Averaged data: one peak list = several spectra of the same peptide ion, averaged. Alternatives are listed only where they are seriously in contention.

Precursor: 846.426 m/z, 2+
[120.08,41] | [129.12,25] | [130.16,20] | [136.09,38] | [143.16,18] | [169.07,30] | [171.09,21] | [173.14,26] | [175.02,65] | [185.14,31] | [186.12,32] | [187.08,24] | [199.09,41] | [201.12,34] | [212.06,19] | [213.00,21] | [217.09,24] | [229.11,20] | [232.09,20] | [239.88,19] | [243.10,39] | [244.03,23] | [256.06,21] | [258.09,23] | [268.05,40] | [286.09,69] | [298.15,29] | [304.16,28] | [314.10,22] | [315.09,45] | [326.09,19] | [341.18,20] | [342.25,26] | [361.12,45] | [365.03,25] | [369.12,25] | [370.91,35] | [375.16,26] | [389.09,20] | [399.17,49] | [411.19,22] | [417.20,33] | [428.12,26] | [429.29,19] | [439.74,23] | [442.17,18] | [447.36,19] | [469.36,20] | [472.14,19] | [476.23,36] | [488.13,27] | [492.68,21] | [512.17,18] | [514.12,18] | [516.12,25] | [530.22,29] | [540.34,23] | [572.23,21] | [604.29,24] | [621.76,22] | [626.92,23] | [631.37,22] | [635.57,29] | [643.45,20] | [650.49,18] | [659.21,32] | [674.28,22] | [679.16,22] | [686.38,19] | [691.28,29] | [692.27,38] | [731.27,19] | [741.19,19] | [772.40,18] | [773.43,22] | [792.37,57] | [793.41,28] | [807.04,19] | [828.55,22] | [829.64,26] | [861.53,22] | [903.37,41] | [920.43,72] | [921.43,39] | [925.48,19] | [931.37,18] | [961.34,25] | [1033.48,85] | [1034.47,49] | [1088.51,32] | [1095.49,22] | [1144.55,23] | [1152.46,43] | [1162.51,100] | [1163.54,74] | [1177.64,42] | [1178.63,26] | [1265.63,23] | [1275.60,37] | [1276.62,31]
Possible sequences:
- DTSLLELQTSQDSVR [99%]
Mods: none
Elemental formula: C69H118N20O29
Bond coverage: 12 of 14
Order not fixed by the main ion series: D1-T2, S13-V14
Peak assignments: 175.02 y1; 361.12 y3; 476.23 y4; 604.29 y5; 691.28 y6; 792.37 y7; 920.43 y8; 1033.48 y9; 1162.51 y10; 1275.60 y11; 217.09 b2; 304.16 b3; 417.20 b4; 530.22 b5; 659.21 b6; 772.40 b7; 1088.51 b10; 674.28 y6-NH3; 1144.55 y10-H2O; 199.09 b2-H2O; 286.09 b3-H2O; 399.17 b4-H2O; 512.17 b5-H2O; 389.09 a4; 631.37 a6; 793.41 y7 iso1; 921.43 y8 iso1; 1034.47 y9 iso1; 1163.54 y10 iso1; 1276.62 y11 iso1

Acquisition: The specimen is from Zea mays. Fragmentation = HCD. Fragment tolerance: 0.5 m/z.